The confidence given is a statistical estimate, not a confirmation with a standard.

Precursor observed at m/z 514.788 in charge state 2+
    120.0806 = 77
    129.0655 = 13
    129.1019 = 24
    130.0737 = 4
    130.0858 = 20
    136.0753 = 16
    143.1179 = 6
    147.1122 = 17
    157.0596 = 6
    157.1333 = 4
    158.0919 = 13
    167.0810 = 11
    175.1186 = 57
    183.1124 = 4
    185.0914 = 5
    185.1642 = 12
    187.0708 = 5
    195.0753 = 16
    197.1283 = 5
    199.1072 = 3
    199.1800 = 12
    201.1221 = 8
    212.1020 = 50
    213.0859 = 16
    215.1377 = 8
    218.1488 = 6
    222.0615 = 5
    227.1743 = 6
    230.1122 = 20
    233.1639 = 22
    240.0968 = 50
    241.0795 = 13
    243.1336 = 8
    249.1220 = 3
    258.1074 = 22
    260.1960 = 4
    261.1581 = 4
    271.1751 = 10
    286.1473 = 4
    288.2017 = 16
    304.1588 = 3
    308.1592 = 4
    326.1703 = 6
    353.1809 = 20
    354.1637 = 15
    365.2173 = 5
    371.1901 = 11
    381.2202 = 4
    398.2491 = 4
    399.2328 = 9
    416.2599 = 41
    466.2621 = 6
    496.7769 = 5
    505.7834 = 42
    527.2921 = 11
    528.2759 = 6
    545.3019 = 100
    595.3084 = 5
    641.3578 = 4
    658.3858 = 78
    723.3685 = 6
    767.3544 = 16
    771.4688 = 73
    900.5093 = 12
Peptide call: QELLEQLR (confidence 99%)
PTMs: none; Chemical formula: C44H77N13O15; Intensity explained: 62%; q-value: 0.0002; Precursor neutral mass: 1027.561 Da; Residues the ladder does not order: none
Identified fragments: y(1) at 175.12, y(2) at 288.20, y(3) at 416.26, y(4) at 545.30, y(5) at 658.39, y(6) at 771.47, y(7) at 900.51, b(2) at 258.11, b(3) at 371.19, y(1)-NH3 at 158.09, y(2)-NH3 at 271.18, y(3)-H2O at 398.25, y(3)-NH3 at 399.23, y(4)-H2O at 527.29, y(4)-NH3 at 528.28, y(5)-NH3 at 641.36, b(2)-H2O at 240.10, b(2)-NH3 at 241.08, b(3)-H2O at 353.18, b(3)-NH3 at 354.16, b(4)-H2O at 466.26, b(5)-H2O at 595.31, b(6)-H2O at 723.37, a(2) at 230.11, precursor-H2O++ at 505.78, internal-LL-CO at 199.18, internal-EL-CO at 215.14, internal-LL at 227.17, internal-EL at 243.13

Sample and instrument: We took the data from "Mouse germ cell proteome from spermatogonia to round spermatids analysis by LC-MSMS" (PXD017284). Sample origin: Mus musculus. Sample details: material: male germ cells; fraction: fraction 1. Proteolysis was carried out with trypsin. Fragmentation was carried out by HCD, with Q Exactive HF as the instrument.